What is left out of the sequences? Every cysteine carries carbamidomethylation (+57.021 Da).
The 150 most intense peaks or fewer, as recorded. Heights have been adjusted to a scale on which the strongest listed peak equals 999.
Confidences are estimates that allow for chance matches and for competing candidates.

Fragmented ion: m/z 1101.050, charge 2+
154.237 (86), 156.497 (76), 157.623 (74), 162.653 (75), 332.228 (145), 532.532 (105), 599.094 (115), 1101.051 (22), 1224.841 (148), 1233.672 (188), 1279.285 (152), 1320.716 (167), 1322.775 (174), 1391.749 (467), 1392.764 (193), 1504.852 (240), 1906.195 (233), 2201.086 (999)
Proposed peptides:
1. TYGCGSAIASSSLVTEWVKGK | fairly confident, 90%
Modified residues: only the fixed ones | Chemical formula: C96H153N25O32S | Calculated monoisotopic mass: 2200.0834 Da
Fragment ions:
332.228  y3
1233.672  y11
1320.716  y12
1391.749  y13
1504.852  y14
1101.051  prec++
2201.086  prec
1392.764  y13 iso1

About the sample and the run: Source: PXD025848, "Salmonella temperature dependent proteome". The origin of the sample is Salmonella enterica subsp. enterica serovar Typhimurium str. 14028S. Digestion was done with trypsin. Acquired on Q Exactive.